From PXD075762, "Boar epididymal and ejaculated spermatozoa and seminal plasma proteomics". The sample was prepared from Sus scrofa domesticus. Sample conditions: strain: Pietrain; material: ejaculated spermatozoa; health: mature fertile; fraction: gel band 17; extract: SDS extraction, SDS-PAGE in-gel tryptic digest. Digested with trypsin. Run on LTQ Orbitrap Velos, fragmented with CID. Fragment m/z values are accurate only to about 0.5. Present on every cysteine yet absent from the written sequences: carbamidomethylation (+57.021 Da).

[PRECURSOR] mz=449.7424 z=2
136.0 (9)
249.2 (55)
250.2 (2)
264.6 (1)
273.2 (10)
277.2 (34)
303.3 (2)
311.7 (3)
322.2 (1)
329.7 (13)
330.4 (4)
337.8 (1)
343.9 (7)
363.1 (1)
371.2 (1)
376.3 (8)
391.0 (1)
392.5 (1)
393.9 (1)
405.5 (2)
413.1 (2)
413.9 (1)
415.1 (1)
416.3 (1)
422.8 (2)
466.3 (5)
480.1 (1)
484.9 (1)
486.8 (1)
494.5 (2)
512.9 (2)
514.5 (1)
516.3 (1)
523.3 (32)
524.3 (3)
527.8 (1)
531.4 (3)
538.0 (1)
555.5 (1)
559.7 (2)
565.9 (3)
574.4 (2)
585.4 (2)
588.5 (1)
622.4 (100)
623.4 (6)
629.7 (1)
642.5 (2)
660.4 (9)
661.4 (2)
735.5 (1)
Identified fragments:
249.2	a2
277.2	b2
311.7	y5++
376.3	b3
466.3	y3
523.3	y4
524.3	y4 13C
622.4	y5
623.4	y5 13C
Best hit: YIVGYQR (very likely)
Theoretical neutral mass: 897.4709 Da
Precursor error: -0.7 ppm
Share of listed intensity explained: 70%
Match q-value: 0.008
Precursor neutral mass: 897.470 Da
Order not fixed by the main ion series: Y1-I2, Y5-R7